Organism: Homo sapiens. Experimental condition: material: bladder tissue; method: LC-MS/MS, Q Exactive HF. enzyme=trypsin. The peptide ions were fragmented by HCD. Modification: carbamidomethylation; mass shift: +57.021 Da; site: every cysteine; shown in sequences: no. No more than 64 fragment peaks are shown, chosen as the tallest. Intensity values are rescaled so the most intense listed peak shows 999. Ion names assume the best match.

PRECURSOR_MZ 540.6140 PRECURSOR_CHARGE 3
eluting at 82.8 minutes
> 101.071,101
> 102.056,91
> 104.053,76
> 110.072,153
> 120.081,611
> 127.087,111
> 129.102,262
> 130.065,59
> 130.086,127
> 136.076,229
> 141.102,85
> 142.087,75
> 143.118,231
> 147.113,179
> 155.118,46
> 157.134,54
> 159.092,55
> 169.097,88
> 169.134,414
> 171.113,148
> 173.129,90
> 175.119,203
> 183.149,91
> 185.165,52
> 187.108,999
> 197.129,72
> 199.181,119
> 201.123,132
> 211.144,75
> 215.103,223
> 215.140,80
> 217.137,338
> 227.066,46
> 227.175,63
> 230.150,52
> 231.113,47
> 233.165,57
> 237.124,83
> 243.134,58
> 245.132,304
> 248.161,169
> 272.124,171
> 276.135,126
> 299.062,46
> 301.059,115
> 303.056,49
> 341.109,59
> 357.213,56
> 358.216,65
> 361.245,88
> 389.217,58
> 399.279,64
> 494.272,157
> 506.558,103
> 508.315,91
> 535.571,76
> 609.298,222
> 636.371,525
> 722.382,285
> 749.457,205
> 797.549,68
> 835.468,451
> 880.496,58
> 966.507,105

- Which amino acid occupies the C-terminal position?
  Residue: lysine (K).

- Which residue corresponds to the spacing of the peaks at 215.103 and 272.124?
  gap=57.021; residue=glycine (G); residue mass=57.021

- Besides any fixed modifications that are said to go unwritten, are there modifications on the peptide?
  No, none to report.

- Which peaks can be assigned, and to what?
  147.113 (y1 +K), 248.161 (y2 +T), 361.245 (y3 +L), 508.315 (y4 +F), 636.371 (y6 +GA), 749.457 (y7 +L), 215.103 (b2 +DV), 272.124 (b3 +G), 129.102 (y1-H2O), 130.086 (y1-NH3), 230.150 (y2-H2O), 187.108 (a2), 276.135 (internal GAF), 389.217 (internal LGAF), 101.071 (imm(Q)), 102.056 (imm(E)), 120.081 (imm(F))

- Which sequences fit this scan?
  DVGIEDNQLGAFLTK
Assignment confidence: confident, 99%
Runners-up: n/a

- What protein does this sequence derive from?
  Transcription termination factor 3, mitochondrial (MTERF3, Q96E29), residues 197 to 211.

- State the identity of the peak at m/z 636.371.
  Peak at m/z 636.371, assigned y6: the last 6 residues (GAFLTK), charge 1+.

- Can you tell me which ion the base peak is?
  m/z 187.108 is labelled a2, which refers to the first 2 residues (DV), charge 1+, minus CO.

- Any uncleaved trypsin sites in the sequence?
  Missed sites: 0.